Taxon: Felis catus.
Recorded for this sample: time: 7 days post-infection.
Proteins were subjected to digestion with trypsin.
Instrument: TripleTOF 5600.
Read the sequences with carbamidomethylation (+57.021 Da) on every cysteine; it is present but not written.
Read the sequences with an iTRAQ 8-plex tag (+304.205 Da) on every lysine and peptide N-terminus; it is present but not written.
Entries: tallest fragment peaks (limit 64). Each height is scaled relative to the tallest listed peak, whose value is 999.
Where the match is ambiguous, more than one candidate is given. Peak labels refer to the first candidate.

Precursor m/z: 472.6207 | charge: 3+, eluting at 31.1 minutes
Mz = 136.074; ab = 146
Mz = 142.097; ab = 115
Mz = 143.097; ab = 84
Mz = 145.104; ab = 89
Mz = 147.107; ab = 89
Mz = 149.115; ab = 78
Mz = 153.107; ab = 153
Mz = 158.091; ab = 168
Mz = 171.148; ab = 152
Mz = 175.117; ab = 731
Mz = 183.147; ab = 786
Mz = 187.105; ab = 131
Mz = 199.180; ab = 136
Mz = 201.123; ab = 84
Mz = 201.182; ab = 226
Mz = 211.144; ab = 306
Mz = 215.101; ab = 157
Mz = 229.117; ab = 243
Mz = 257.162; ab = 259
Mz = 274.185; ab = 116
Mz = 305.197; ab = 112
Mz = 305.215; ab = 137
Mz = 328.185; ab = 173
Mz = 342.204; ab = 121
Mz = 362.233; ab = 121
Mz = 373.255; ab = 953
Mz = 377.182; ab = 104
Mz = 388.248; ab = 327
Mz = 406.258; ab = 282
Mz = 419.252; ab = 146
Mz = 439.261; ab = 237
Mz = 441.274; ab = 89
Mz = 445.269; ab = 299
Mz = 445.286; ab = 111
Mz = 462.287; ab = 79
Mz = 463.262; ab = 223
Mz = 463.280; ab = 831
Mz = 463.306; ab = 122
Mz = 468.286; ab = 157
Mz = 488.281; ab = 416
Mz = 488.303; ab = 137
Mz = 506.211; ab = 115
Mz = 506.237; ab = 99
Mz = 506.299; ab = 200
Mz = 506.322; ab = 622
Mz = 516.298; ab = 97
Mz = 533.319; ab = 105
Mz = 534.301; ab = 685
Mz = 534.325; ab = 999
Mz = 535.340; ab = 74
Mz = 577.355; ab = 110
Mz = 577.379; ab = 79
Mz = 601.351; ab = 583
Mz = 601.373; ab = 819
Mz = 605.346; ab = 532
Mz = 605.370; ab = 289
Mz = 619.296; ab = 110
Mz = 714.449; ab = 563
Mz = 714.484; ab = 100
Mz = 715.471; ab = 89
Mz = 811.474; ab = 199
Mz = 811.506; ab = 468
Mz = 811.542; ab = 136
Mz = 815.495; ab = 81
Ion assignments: y1 = 175.117 | y2 = 274.185 | y3 = 373.255 | y4 = 488.281 | y5 = 601.373 | y6 = 714.449 | y7 = 811.506 | b1 = 406.258 | b2 = 463.280 | b3 = 534.325 | b4 = 605.346 | b6 = 815.495 | y1-NH3 = 158.091 | y2-NH3 = 257.162 | y9-H2O++ = 468.286 | b2-H2O = 445.269 | a3 = 506.322 | a4 = 577.355 | int PI-CO = 183.147 | int ID-CO = 201.123 | int PI = 211.144 | int DV = 215.101 | int ID = 229.117 | int IDV = 328.185 | int IID = 342.204
Peptide call: TGAAPIIDVVR
Confidence: 0.99
Alternative assignments: none in contention
Mods: only the fixed ones | Chemical formula: C56[13C]7H110N17[15N]O18 | Explained intensity: 62% | From protein: Large ribosomal subunit protein uL15 (RPL27A, A0ABI7XEA1) | Protein's organism: Felis catus